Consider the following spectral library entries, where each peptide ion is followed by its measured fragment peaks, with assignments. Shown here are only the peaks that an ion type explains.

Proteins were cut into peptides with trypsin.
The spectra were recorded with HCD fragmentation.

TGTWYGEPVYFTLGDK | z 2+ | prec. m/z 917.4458
129.102 ... 28 y1-H2O
136.076 ... 47 immonium Y
147.113 ... 33 y1
159.077 ... 27 b2
159.092 ... 80 immonium W
242.112 ... 13 b3-H2O
260.125 ... 15 b3
428.194 ... 19 b4-H2O
432.248 ... 20 y4
533.296 ... 39 y5
591.258 ... 16 b5-H2O
680.362 ... 30 y6
843.431 ... 49 y7
1021.529 ... 17 y9-H2O
1022.516 ... 13 y9-NH3
1039.552 ... 100 y9
1150.569 ... 15 y10-H2O
1225.626 ... 63 y11
1388.673 ... 43 y12
Assignment confidence: 90%

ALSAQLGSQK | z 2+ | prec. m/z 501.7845
84.045 ... 21 immonium Q-NH3
84.082 ... 20 immonium K-NH3
86.097 ... 100 immonium L/I
101.072 ... 18 immonium Q
129.102 ... 23 y1-H2O
130.087 ... 16 y1-NH3
147.113 ... 29 y1
157.134 ... 67 a2
185.129 ... 23 b2
254.150 ... 6 b3-H2O
257.161 ... 5 y2-H2O
258.145 ... 5 y2-NH3
287.135 ... 5 int. SAQ
401.212 ... 5 y4-H2O
419.226 ... 11 y4
532.309 ... 11 y5
643.346 ... 6 y6-NH3
660.366 ... 6 y6
731.400 ... 7 y7
818.437 ... 29 y8
Assignment confidence: 99%

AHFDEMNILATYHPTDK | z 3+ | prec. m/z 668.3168
147.113 ... 15 y1
181.109 ... 16 a2
209.104 ... 65 b2
235.122 ... 16 int. HP
262.139 ... 13 y2
356.172 ... 19 b3
363.189 ... 15 y3
392.145 ... 8 int. FDE
402.178 ... 11 int. TYH
423.167 ... 9 b7^2
442.230 ... 17 y4-H2O
460.241 ... 92 y4
471.201 ... 13 b4
473.214 ... 23 int. ATYH
479.710 ... 7 b8^2
579.288 ... 21 y5-H2O
597.299 ... 23 y5
600.242 ... 52 b5
731.284 ... 31 b6
760.368 ... 12 y6
817.328 ... 12 a7
828.307 ... 8 b7-NH3
845.325 ... 100 b7
861.412 ... 31 y7
914.445 ... 11 y8-H2O
930.421 ... 8 a8
932.448 ... 79 y8
958.410 ... 45 b8
1045.533 ... 38 y9
Assignment confidence: 99%

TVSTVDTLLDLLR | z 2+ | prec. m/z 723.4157
161.092 ... 3 int. ST-CO
171.076 ... 6 int. ST-H2O
173.129 ... 100 a2
175.119 ... 10 y1
187.108 ... 2 int. VS
189.087 ... 7 int. ST
201.124 ... 35 b2
217.082 ... 2 int. DT
229.119 ... 2 int. LD
270.145 ... 12 b3-H2O
288.155 ... 6 b3
288.203 ... 3 y2
316.150 ... 2 int. TVD
342.204 ... 2 int. LLD
371.193 ... 10 b4-H2O
389.203 ... 2 b4
401.287 ... 16 y3
403.182 ... 2 int. STVD
516.315 ... 8 y4
629.399 ... 14 y5
742.483 ... 7 y6
843.530 ... 20 y7
940.543 ... 2 y8-H2O
941.547 ... 2 y8-H2O+i
958.557 ... 37 y8
1057.625 ... 14 y9
1158.675 ... 10 y10
1227.690 ... 2 y11-H2O
1245.706 ... 43 y11
Assignment confidence: 99%